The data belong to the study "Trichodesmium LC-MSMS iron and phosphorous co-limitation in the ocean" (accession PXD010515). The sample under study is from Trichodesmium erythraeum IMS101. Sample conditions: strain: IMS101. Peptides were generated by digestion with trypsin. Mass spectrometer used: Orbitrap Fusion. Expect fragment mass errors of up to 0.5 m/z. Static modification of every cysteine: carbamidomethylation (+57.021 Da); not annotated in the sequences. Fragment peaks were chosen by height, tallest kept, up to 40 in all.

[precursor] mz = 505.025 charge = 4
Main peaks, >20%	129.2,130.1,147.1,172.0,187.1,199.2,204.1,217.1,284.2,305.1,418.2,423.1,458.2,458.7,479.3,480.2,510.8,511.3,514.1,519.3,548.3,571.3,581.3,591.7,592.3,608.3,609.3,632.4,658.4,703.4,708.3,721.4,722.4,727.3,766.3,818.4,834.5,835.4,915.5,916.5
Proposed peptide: MLLEHDLLHPDALTITGK
P(correct): 99%
Elemental formula: C90H149N23O27S
Calculated mass: 2016.0714 Da
Matched intensity: 42%
Bond coverage: 10 of 17
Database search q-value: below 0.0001
From protein: Dihydroxy-acid dehydratase (ilvD, Q11AD1)
Position in protein: 330-347
Organism: Trichodesmium erythraeum
Residues whose order the peaks leave open: M1-E4, H5-H9
Marked peaks:
217.1 a2
915.5 y9
305.1 y3
204.1 y2
703.4 y7
458.7 y9(2+)
818.4 y8
147.1 y1
418.2 y4
519.3 y5
632.4 y6
766.3 y14(2+)
187.1 y2-17
511.3 y14(3+)